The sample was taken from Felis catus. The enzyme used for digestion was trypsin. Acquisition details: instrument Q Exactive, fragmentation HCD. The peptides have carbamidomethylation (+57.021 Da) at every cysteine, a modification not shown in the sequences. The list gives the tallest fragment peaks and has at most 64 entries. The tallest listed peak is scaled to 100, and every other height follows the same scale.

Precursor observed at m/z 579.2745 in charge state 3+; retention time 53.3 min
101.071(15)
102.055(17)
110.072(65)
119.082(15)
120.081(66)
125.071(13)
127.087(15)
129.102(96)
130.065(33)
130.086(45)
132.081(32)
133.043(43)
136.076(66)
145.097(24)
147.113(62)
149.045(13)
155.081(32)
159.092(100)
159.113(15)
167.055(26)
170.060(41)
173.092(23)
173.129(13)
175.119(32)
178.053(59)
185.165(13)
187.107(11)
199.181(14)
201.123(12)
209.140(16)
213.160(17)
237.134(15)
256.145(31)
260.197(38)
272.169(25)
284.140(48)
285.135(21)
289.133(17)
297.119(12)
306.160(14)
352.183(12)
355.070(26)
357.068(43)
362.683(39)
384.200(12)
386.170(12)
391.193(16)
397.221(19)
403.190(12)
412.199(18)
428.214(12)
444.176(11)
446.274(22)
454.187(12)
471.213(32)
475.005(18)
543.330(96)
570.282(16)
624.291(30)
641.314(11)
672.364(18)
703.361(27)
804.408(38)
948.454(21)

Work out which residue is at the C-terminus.
K, that is, lysine.

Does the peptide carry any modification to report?
Yes, this peptide has oxidation on M6.

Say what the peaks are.
y1 +K: 147.11
y2 +L: 260.20
y3 +W: 446.27
y4 +P: 543.33
y4 2+: 272.17
y5 +C: 703.36
y5 2+: 352.18
y6 +T: 804.41
y8 +GS: 948.45
b3 +WFH: 471.21
b4 +V: 570.28
b5 +A: 641.31
y1-H2O: 129.10
y1-NH3: 130.09
y11-H2O 2+: 624.29
a2: 306.16
int(FHV): 384.20
int(PWL): 397.22
imm H: 110.07
imm F: 120.08
imm C(cam): 133.04
imm W: 159.09

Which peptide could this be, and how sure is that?
- WFHVAM(ox)GSTCPWLK, probability 0.99

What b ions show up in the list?
b3, b4 and b5.

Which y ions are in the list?
y1, y2, y3, y4, y5, y6 and y8.

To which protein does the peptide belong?
Protein AMBP (AMBP, E1CJT2), residues 44 to 57.